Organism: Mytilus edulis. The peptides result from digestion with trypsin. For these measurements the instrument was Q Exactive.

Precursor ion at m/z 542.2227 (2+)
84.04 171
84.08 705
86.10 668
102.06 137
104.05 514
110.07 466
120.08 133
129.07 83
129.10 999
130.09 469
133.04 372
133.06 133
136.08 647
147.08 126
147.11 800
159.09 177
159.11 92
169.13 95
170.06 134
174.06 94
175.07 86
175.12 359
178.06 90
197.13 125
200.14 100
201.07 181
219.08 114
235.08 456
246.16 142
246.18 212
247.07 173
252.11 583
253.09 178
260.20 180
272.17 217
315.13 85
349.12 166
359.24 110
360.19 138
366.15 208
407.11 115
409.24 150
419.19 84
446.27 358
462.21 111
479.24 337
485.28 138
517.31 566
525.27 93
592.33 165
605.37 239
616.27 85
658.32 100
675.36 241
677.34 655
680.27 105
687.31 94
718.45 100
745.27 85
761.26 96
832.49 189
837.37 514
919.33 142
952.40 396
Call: MDC(cam)C(cam)ASIAR [0.99]
Mass error: +0.1 ppm; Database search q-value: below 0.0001; Order taken from the database: none
Peaks accounted for:
84.04 171 none
84.08 705 none
86.10 668 imm(L/I)
102.06 137 none
104.05 514 imm(M)
110.07 466 none
120.08 133 none
129.07 83 none
129.10 999 none
130.09 469 none
133.04 372 imm(C(cam))
133.06 133 none
136.08 647 none
147.08 126 none
147.11 800 none
159.09 177 none
159.11 92 none
169.13 95 none
170.06 134 none
174.06 94 none
175.07 86 none
175.12 359 y1
178.06 90 none
197.13 125 none
200.14 100 none
201.07 181 none
219.08 114 a2
235.08 456 none
246.16 142 y2
246.18 212 none
247.07 173 b2
252.11 583 none
253.09 178 none
260.20 180 none
272.17 217 none
315.13 85 none
349.12 166 none
359.24 110 y3
360.19 138 none
366.15 208 none
407.11 115 b3
409.24 150 none
419.19 84 y7 2+
446.27 358 y4
462.21 111 none
479.24 337 none
485.28 138 none
517.31 566 y5
525.27 93 none
592.33 165 none
605.37 239 none
616.27 85 none
658.32 100 none
675.36 241 none
677.34 655 y6
680.27 105 none
687.31 94 none
718.45 100 none
745.27 85 none
761.26 96 none
832.49 189 none
837.37 514 y7
919.33 142 none
952.40 396 y8
Likely co-fragmented peptide: NHNLPVYVK (2+, m/z 542.30): y1 (147.11); y2 (246.18); b2 (252.11); b3 (366.15); y3 (409.24); b4 (479.24); y5 (605.37); b6 (675.36); y6 (718.45); y7 (832.49)